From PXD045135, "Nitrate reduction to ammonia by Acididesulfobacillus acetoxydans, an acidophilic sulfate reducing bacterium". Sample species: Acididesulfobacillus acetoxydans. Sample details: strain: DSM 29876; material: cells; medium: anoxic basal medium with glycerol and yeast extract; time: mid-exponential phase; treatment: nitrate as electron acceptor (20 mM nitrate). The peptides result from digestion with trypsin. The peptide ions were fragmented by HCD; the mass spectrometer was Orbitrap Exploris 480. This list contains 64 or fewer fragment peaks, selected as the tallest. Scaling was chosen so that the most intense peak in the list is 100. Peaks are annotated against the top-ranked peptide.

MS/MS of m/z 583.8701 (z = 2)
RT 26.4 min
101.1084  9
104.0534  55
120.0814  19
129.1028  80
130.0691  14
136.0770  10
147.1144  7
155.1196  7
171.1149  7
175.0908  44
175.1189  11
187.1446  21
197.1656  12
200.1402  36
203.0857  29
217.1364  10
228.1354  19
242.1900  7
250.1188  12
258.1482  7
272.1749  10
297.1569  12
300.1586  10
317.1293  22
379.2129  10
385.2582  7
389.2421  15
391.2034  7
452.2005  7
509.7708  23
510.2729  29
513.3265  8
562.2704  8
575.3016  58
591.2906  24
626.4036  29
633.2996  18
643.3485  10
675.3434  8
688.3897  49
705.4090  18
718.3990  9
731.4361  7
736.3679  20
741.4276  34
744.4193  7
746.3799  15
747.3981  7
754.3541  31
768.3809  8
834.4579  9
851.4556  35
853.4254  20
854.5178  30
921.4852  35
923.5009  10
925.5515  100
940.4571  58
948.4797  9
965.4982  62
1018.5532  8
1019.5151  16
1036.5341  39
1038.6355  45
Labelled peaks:
175.1189	y1 +R
272.1749	y2 +P
385.2582	y3 +I
513.3265	y4 +Q
626.4036	y5 +L
741.4276	y6 +D
854.5178	y7 +L
925.5515	y8 +A
1038.6355	y9 +L
242.1900	b2 +KL
101.1084	a1
Assignment: KLALDLQIPR
Est. probability: 99%
Monoisotopic mass: 1165.7183 Da
Explained intensity: 21%
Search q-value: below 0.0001
Neutral mass: 1165.726 Da
Residues the ladder does not order: none
Apparently also in the isolation window: NLSVYPDFGR (2+), giving b2 228.1354, y3 379.2129, y5 591.2906, y6 754.3541, y7 853.4254, y8 940.4571